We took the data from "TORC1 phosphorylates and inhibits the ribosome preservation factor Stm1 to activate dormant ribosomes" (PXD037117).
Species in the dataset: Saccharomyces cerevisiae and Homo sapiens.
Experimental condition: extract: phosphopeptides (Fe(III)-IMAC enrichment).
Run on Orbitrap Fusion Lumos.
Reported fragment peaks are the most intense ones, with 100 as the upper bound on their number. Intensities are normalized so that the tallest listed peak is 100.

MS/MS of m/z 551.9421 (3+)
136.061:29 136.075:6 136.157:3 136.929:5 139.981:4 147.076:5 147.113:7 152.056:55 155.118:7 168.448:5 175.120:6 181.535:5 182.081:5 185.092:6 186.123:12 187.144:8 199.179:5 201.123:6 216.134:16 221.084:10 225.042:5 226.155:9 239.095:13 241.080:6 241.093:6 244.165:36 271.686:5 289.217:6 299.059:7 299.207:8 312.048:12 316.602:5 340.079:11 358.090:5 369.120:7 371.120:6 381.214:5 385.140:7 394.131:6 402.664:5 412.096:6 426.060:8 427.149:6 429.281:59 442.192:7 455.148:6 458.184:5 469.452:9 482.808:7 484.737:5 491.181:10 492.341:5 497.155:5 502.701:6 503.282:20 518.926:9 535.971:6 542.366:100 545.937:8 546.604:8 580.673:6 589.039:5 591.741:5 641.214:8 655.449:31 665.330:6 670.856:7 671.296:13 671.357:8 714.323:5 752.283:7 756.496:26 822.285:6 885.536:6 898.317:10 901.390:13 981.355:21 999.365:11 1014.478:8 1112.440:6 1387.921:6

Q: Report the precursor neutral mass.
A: 1652.804 Da = 3 × (m/z − 1.00728).

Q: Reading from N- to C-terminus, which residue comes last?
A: Lysine, i.e. K.

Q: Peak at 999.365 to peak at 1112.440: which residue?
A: The gap equals 113.075 and corresponds to leucine or isoleucine (L/I), which has a residue mass of 113.084.

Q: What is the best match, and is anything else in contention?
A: SKS(+79.97)EEQETILGKPK, confident

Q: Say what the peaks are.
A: [(542.37, "y5"), (429.28, "y4"), (244.17, "y2"), (655.45, "y6"), (756.50, "y7"), (981.36, "b8-H2O"), (216.13, "b2"), (671.30, "b6-H3PO4"), (901.39, "b8-H3PO4"), (186.12, "int(GK)"), (999.37, "b8"), (491.18, "b8-H2O²⁺"), (898.32, "b7"), (226.16, "y2-H2O"), (299.21, "int(LGK)"), (545.94, "p-H2O³⁺"), (671.36, "y12-H3PO4²⁺+i"), (1014.48, "b9-H3PO4"), (641.21, "b5"), (670.86, "y12-H3PO4²⁺"), (147.11, "y1"), (385.14, "b6²⁺"), (885.54, "y8"), (1112.44, "b9"), (271.69, "y5²⁺")]

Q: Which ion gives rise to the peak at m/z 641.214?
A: The ion b5 accounts for m/z 641.214: the first 5 residues (SKSEE), charge 1+.

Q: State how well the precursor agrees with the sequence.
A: Against the calculated m/z of 551.9414, the error is +1.4 ppm.

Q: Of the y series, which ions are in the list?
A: y1, y2, y4, y5, y6, y7 and y8.